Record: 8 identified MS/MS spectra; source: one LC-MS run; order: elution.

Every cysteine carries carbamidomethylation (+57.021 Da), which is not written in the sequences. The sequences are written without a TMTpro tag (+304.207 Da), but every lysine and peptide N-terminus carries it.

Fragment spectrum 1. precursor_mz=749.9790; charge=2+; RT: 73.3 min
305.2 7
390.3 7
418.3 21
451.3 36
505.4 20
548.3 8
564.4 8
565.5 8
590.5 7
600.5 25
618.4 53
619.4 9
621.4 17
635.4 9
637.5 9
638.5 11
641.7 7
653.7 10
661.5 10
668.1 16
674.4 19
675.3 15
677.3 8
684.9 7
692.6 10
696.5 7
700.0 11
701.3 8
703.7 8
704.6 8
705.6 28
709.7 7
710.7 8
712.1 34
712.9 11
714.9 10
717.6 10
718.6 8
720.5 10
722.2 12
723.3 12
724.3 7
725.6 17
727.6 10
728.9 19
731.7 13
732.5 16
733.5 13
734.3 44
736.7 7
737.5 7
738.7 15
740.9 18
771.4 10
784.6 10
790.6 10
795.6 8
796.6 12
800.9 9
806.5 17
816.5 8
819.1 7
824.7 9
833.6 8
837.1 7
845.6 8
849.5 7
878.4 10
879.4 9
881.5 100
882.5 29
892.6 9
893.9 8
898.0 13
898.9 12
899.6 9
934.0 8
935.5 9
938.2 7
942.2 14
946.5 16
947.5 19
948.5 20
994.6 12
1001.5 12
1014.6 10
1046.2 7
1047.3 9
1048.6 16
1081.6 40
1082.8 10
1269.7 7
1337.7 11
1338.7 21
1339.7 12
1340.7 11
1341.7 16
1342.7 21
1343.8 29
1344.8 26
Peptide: LSLPYGLK
Conf.: 0.99
Marked peaks:
451.3  y1
564.4  y2
621.4  y3
784.6  y4
881.5  y5
994.6  y6
1081.6  y7
418.3  b1
505.4  b2
618.4  b3
878.4  b5
935.5  b6
1048.6  b7
600.5  b3-H2O
390.3  a1
590.5  a3
740.9  precursor-H2O^2
619.4  b3+i
882.5  y5+i
1082.8  y7+i

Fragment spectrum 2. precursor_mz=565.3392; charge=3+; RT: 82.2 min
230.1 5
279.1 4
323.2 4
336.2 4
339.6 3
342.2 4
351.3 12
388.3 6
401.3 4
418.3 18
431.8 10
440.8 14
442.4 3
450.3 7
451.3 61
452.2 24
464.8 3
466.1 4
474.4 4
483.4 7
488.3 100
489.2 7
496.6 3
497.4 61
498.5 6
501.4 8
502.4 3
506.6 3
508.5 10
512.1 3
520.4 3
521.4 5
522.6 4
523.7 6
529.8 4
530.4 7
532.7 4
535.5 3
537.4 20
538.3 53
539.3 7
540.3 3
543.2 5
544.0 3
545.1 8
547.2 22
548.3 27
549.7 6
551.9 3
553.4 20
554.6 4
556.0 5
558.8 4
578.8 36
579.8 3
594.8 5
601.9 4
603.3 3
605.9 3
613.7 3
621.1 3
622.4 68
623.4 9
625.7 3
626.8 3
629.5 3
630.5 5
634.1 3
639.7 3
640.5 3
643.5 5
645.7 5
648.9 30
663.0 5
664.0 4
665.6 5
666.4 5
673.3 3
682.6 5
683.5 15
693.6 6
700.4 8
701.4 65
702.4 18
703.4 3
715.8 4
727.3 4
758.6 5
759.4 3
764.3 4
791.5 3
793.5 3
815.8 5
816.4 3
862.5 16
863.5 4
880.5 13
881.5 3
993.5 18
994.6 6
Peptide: FLIDSIYSK
Conf.: 0.99
Marked peaks:
451.3  y1
538.3  y2
701.4  y3
351.3  y3^2
793.5  b4
880.5  b5
440.8  b5^2
993.5  b6
497.4  b6^2
578.8  b7^2
548.3  b2-NH3
862.5  b5-H2O
431.8  b5-H2O^2
488.3  b6-H2O^2
537.4  a2
539.3  y2+i
702.4  y3+i
863.5  b5-H2O+i
881.5  b5+i
994.6  b6+i

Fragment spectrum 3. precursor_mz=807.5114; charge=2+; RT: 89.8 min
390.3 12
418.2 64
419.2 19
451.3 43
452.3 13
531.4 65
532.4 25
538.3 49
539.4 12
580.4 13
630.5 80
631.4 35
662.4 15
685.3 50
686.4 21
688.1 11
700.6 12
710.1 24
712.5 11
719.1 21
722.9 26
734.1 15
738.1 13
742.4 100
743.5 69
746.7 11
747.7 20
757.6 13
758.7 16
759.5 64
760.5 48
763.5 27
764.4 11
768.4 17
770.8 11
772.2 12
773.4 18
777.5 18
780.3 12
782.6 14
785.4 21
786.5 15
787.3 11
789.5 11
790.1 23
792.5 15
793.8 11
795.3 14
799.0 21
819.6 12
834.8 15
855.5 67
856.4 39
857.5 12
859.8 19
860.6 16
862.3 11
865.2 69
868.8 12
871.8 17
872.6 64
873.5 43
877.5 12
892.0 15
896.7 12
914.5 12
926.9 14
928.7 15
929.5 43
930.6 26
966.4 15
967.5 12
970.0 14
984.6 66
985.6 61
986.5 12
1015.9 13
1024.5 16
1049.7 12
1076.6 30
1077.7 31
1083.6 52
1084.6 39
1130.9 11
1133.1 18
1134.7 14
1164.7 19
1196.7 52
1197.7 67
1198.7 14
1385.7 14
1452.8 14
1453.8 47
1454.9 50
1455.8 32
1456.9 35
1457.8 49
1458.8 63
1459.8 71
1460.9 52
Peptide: LLVELGFSK
Conf.: 0.99
Marked peaks:
451.3  y1
538.3  y2
685.3  y3
742.4  y4
855.5  y5
984.6  y6
1083.6  y7
1196.7  y8
418.2  b1
531.4  b2
630.5  b3
759.5  b4
872.6  b5
929.5  b6
1076.6  b7
390.3  a1
419.2  b1+i
452.3  y1+i
532.4  b2+i
539.4  y2+i
631.4  b3+i
686.4  y3+i
856.4  y5+i
873.5  b5+i
930.6  b6+i
1084.6  y7+i

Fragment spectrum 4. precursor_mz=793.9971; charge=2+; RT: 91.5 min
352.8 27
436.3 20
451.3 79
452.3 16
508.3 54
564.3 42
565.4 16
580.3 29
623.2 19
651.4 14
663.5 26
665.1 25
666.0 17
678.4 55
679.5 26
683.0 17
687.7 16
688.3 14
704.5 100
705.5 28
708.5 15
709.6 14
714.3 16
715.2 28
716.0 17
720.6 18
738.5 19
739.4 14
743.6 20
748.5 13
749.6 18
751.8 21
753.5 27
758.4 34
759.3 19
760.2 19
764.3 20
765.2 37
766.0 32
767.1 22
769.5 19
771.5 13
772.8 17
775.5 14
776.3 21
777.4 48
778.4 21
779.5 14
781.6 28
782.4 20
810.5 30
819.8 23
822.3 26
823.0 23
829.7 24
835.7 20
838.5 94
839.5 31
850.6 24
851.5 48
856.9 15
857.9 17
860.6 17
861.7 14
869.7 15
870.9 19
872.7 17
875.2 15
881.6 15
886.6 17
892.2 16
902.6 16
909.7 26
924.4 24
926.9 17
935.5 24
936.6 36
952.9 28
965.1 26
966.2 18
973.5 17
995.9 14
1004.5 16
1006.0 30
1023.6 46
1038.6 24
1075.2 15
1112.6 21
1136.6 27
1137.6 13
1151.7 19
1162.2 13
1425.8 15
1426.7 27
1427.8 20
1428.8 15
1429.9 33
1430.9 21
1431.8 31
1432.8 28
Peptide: MLEVFVLK
Conf.: 0.99
Marked peaks:
451.3  y1
564.3  y2
663.5  y3
810.5  y4
909.7  y5
1038.6  y6
1151.7  y7
436.3  b1
678.4  b3
777.4  b4
924.4  b5
1023.6  b6
1136.6  b7
452.3  y1+i
565.4  y2+i
679.5  b3+i
778.4  b4+i
1137.6  b7+i

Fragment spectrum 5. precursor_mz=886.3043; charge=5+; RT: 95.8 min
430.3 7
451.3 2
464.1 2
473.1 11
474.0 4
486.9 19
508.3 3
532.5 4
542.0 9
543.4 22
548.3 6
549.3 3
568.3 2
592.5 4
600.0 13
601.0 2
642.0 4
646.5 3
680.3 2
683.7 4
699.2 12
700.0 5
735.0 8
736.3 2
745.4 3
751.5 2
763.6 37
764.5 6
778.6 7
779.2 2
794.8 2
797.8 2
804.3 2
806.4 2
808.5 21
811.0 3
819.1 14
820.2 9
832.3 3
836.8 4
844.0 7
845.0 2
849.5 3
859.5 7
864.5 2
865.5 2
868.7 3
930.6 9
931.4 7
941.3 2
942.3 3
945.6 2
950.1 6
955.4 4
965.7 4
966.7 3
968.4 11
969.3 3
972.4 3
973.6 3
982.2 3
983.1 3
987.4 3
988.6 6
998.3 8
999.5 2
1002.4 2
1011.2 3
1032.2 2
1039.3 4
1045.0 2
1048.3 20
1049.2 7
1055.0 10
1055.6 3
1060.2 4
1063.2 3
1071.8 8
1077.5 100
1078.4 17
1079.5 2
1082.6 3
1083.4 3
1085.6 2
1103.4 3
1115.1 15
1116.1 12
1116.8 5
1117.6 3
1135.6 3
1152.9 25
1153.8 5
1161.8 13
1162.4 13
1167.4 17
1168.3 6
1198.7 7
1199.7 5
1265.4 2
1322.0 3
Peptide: LGGVNNILLPQGRPPVFQQPVIFLGADVTHPPAGDGK
Conf.: 0.99
Marked peaks:
451.3  y1
508.3  y2
680.3  y4
751.5  y5
945.6  y7
1082.6  y8
542.0  y8^2
735.0  y12^2
763.6  y13^2
1048.3  y18^2
1077.5  y28^3
1115.1  y29^3
1152.9  y30^3
532.5  b3
745.4  b5
859.5  b6
486.9  b7^2
1085.6  b8
543.4  b8^2
1198.7  b9
600.0  b9^2
819.1  b13^2
1161.8  b30^3
699.2  y18^3 or y11^2
1167.4  b19^2 or y20-H2O^2
1199.7  b9+i

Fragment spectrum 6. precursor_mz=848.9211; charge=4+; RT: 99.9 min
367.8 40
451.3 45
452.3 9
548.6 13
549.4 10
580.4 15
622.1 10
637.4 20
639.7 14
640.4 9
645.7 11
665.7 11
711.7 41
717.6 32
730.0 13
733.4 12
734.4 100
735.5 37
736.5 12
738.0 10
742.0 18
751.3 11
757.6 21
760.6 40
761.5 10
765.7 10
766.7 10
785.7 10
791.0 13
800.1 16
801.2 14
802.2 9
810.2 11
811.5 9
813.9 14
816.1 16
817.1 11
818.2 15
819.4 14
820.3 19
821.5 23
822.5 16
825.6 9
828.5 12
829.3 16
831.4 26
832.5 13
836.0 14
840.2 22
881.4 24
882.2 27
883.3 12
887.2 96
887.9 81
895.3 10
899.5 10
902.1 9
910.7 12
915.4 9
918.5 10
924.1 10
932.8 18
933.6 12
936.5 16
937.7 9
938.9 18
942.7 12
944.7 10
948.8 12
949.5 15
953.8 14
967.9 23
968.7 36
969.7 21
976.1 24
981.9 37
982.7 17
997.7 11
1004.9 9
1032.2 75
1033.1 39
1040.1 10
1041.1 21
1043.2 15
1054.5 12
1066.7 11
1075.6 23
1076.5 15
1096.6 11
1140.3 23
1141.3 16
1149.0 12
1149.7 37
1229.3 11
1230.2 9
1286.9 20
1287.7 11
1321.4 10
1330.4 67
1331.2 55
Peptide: EGLIVGFVHSMCQTAQSFCDSPGEK
Conf.: 0.99
Marked peaks:
451.3  y1
580.4  y2
637.4  y3
734.4  y4
367.8  y4^2
821.5  y5
936.5  y6
1096.6  y7
816.1  y12^2
717.6  b4
738.0  b11^2
818.2  b12^2
882.2  b13^2
932.8  b14^2
1032.2  b16^2
1075.6  b17^2
1229.3  b19^2
1286.9  b20^2
918.5  y6-H2O
1330.4  b21^2 or y9
452.3  y1+i
735.5  y4+i
822.5  y5+i
937.7  y6+i

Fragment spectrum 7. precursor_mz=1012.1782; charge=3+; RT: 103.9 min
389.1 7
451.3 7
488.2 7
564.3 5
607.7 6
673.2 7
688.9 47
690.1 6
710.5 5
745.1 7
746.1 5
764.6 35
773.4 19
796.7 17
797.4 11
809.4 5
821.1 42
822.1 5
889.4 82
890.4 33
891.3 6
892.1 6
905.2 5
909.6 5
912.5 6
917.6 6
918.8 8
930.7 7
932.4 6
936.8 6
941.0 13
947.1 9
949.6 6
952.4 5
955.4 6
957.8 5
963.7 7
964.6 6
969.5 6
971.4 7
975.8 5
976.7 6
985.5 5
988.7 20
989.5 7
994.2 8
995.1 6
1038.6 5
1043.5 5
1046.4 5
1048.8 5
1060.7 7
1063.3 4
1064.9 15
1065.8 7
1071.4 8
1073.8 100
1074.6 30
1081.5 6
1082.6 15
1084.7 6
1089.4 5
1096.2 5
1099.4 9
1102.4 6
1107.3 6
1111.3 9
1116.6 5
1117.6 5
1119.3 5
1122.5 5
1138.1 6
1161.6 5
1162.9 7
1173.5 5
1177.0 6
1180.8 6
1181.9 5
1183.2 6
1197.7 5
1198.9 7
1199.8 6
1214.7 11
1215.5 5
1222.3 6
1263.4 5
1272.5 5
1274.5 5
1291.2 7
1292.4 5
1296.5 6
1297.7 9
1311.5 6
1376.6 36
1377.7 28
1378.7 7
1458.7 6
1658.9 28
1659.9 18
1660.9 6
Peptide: LLSYMGLDFNSLPYQVPTSDEGGAR
Conf.: 0.90
Marked peaks:
889.4  y9
1116.6  y11
1376.6  y13
688.9  y13^2
912.5  b5
969.5  b6
1082.6  b7
1197.7  b8
1458.7  b10
773.4  b11^2
1658.9  b12
1073.8  b16^2
971.4  y10-NH3
1099.4  y11-NH3
821.1  b12-H2O^2
1064.9  b16-H2O^2
890.4  y9+i
1377.7  y13+i
1659.9  b12+i

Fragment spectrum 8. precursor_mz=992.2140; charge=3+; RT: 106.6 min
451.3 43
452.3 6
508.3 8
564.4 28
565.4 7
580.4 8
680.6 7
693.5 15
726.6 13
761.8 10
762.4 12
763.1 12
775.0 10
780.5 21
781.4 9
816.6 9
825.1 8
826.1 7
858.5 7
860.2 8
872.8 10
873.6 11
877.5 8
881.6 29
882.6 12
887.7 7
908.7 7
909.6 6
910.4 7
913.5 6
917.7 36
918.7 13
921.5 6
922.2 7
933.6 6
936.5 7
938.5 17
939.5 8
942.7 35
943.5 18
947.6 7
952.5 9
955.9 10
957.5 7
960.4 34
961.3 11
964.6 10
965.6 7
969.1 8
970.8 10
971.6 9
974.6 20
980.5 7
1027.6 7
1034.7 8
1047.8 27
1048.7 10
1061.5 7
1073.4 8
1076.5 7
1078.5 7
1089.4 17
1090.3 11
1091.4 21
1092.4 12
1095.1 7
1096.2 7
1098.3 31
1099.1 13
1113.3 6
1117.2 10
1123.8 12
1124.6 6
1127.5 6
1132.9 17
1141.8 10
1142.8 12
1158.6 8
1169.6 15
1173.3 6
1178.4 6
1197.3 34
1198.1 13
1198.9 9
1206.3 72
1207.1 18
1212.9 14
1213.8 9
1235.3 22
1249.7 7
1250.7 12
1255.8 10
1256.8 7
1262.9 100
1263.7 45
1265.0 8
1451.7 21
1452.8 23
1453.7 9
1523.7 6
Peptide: FHNIMSNETIGTLAFLTSEIK
Conf.: 0.99
Marked peaks:
451.3  y1
564.4  y2
693.5  y3
780.5  y4
881.6  y5
1212.9  y8
947.6  b5
775.0  b11^2
917.7  b14^2
1047.8  b16^2
1098.3  b17^2
1141.8  b18^2
1206.3  b19^2
1262.9  b20^2
1197.3  b19-H2O^2
816.6  b12-H2O^2 or b4
565.4  y2+i
781.4  y4+i
882.6  y5+i
1213.8  y8+i

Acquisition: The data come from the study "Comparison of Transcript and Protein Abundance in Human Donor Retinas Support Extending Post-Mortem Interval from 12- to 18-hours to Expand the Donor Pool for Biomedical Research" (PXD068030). Sample source (organism): Homo sapiens. Sample details: material: retina (macular punch inferior to fovea); mixed in multiplex: post-mortem interval 12 h and 18 h, 7 donors; fraction: high pH fraction 35% acetonitrile. For digestion, trypsin was used. The measurements used Orbitrap Eclipse as the mass spectrometer and CID for fragmentation. Fragment tolerance: 0.5 m/z.